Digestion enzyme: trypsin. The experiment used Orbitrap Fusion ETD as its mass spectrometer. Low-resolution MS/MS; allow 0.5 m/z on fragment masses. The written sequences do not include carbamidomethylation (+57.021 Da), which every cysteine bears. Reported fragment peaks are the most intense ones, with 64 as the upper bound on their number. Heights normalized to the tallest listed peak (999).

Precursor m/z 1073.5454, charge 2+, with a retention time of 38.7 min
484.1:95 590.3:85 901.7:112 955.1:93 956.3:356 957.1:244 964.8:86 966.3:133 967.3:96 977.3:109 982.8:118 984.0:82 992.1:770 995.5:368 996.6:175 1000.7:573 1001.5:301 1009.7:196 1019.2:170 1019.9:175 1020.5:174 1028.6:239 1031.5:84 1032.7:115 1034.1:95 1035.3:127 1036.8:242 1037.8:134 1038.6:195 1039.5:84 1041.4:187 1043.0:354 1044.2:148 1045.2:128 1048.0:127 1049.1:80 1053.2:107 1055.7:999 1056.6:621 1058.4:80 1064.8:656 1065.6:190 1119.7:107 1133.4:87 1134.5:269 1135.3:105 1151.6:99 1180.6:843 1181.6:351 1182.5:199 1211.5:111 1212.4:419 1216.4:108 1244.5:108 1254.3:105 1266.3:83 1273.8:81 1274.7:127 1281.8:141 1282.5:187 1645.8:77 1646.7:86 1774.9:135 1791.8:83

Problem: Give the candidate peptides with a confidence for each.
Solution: QSEGLTKEYDRLLEEHAK
How sure: confident, 99%

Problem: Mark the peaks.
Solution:
y4	484.1
y15^2	901.7
y16^2	966.3
y8	995.5
y8 isotope	996.6
b17^2 or y17-H2O^2	1000.7
y17^2	1009.7
precursor-H2O^2	1064.8
b10-H2O	1133.4
b10-NH3	1134.5
b10-NH3 isotope	1135.3
b10	1151.6
y10	1273.8
b14-NH3	1645.8
b14-NH3 isotope	1646.7
b15-NH3	1774.9
b15	1791.8

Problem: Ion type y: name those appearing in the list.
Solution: y4, y8, y10, y15, y16 and y17.